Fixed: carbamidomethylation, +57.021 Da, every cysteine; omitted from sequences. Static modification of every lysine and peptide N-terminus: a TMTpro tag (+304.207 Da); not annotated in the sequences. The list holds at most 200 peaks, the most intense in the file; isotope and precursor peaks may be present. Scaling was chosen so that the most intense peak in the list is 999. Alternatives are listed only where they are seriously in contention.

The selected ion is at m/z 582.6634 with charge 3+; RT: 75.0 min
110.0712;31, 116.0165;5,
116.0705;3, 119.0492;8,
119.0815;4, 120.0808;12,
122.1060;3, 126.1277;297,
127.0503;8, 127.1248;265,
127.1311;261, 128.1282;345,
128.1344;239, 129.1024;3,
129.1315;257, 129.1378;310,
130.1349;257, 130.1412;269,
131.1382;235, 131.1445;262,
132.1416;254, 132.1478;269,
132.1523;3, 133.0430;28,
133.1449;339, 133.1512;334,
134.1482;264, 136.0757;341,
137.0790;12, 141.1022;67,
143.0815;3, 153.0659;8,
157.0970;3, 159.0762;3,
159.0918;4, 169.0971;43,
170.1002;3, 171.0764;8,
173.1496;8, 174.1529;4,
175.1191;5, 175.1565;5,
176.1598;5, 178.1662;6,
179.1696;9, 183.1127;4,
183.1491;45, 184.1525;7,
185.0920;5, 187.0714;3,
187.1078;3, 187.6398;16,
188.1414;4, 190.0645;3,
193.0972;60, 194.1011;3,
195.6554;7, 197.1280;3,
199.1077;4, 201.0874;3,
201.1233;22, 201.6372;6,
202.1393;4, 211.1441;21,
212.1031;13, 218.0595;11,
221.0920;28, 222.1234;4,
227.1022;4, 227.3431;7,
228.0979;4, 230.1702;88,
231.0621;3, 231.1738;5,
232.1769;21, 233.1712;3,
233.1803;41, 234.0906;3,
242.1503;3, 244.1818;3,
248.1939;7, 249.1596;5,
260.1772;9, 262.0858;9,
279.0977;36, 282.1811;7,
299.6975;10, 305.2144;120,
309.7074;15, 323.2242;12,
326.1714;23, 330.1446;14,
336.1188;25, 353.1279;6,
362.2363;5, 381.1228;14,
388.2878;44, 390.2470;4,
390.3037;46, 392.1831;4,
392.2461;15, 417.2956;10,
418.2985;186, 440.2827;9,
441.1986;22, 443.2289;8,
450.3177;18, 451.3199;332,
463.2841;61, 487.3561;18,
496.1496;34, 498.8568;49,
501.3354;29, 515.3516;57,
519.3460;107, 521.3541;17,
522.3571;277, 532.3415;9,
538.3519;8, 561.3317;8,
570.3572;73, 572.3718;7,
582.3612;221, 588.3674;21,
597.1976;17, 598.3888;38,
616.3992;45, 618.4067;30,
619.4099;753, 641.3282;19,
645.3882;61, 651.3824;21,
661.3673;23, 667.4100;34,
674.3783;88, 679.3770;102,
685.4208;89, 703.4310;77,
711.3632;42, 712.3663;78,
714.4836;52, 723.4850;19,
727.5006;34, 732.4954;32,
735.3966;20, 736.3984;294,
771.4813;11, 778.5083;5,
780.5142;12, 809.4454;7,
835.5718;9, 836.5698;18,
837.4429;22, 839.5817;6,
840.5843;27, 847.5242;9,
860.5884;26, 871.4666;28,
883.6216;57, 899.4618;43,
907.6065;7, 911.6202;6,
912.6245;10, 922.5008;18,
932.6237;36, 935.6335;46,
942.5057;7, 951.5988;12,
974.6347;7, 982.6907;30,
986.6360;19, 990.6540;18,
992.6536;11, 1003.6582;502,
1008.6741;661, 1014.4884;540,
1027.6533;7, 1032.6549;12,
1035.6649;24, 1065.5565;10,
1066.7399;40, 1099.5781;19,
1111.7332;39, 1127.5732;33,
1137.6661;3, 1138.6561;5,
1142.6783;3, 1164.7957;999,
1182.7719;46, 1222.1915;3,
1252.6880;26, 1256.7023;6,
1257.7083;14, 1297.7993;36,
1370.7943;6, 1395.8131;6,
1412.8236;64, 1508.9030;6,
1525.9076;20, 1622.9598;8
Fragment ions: 451.32: y1; 522.36: y2; 619.41: y3; 732.50: y4; 847.52: y5; 418.30: b1; 519.35: b2; 679.38: b3; 736.40: b4; 899.46: b5; 1014.49: b6; 1127.57: b7; 714.48: y4-H2O; 501.34: b2-H2O; 661.37: b3-H2O; 390.30: a1; 651.38: a3; 871.47: a5; 1099.58: a7; 282.18: int(LPA); 326.17: int(DLP); 336.12: int(GYD); 381.12: int(CGY); 392.18: int(YDL); 496.15: int(CGYD); 133.04: C(cam) immonium; 136.08: Y immonium; 305.21: whole tag; 126.13: tag reporter; 127.12: tag reporter; 127.13: tag reporter; 128.13: tag reporter; 128.13: tag reporter; 129.13: tag reporter; 129.14: tag reporter; 130.13: tag reporter; 130.14: tag reporter; 131.14: tag reporter; 131.14: tag reporter; 132.14: tag reporter; 132.15: tag reporter; 132.15: tag reporter; 133.14: tag reporter; 133.15: tag reporter; 134.15: tag reporter; 137.08: Y immonium isotope
Peptide candidates:
- ITCGYDLPAK (prob. 0.99)
PTMs: only the fixed ones
Formula: C66[13C]14H130N14[15N]4O22S
Backbone bonds with an ion: 9 of 9
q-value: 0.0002
Protein match: Mono-ADP ribosylhydrolase 2 (Macrod2, A0A8I5ZYG2)
Precursor neutral mass: 1744.968 Da
Stretches of unproven order: none

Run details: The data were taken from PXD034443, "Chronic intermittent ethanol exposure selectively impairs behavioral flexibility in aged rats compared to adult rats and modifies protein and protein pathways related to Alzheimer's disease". Source species: Rattus norvegicus. Sample conditions: material: hippocampus; time: young adult (8 weeks old at start); tmt mix: ethanol gavage and water gavage rats; fraction: 7. Protease for the digest: trypsin. The mass spectrometer used for acquisition was Q Exactive HF.